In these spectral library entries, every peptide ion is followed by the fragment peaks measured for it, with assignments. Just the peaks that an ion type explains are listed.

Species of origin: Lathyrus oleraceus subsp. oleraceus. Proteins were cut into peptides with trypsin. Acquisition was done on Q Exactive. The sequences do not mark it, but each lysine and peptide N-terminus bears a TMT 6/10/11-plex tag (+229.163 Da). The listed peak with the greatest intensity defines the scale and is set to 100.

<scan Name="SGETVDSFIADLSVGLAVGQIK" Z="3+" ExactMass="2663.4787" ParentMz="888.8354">
<mz_array>120.081 230.170 299.171 300.157 376.276 489.360 503.267 586.299 599.408 604.315 617.418 674.439 703.382 773.508 818.407 844.546 905.443 1024.511 1034.501 1052.511 1165.594 1200.751 1236.635 1351.656</mz_array>
<intensity_array>60 46 5 9 100 28 8 13 9 14 11 57 17 37 34 21 54 7 56 88 34 6 21 16</intensity_array>
<annotation>"F immonium" "intact tag" "internal-GQI" "internal-IAD" "y1" "y2" "b3" "b4-H2O" "y3-H2O" "b4" "y3" "y4" "b5" "y5" "b6" "y6" "b7" "a8" "b8-H2O" "b8" "b9" "y10" "b10" "b11"</annotation>
</scan>
How sure: firm